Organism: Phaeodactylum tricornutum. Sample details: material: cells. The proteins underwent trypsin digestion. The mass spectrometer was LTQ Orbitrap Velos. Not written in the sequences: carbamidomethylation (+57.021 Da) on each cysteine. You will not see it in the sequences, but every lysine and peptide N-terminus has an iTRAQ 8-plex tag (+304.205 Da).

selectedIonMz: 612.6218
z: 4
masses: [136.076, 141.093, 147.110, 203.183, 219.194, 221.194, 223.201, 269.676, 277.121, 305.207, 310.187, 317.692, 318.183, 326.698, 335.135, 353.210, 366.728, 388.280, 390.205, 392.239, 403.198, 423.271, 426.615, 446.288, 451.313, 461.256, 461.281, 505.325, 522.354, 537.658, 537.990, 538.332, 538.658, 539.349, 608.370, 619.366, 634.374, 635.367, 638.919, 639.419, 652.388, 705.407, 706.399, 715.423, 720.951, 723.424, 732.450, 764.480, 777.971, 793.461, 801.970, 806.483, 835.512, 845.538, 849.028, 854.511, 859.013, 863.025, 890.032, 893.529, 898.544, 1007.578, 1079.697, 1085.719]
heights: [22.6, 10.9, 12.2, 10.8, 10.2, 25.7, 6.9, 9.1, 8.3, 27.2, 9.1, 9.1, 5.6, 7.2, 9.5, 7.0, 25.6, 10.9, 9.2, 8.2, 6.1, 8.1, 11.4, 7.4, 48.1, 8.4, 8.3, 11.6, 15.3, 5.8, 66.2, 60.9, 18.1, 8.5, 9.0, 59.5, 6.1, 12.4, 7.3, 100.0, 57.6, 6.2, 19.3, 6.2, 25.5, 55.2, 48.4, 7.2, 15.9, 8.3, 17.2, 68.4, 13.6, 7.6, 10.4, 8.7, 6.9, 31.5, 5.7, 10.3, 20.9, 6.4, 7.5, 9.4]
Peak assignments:
136.076 → imm(Y)
269.676 → y2++
317.692 → y3-H2O++
318.183 → y3-NH3++
326.698 → y3++
335.135 → int YNG
353.210 → y4-H2O++
392.239 → b1
451.313 → y1
505.325 → b2
619.366 → b3
634.374 → y3-H2O
635.367 → y3-NH3
639.419 → b6++
652.388 → y3
706.399 → y4-NH3
715.423 → b4-NH3
720.951 → b7++
723.424 → y4
732.450 → b4
777.971 → b8++
793.461 → y9-NH3++
801.970 → y9++
806.483 → b9++
845.538 → b5
854.511 → b10-NH3++
863.025 → b10++
890.032 → b11-NH3++
893.529 → y6
898.544 → b11++
1007.578 → y7
What it could be:
1) SLNLLKYNGLANSK [0.99]
Modified residues: only the fixed ones; Theoretical neutral mass: 2446.4676 Da; Matched intensity: 61%; Cleavages seen: 13 of 13; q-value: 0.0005; From protein: Ribosomal eL28/Mak16 domain-containing protein (PTTT1_LOCUS44588, A0A8J9SD54); Residues: 44-57; Species: Phaeodactylum tricornutum; Order not fixed by the main ion series: none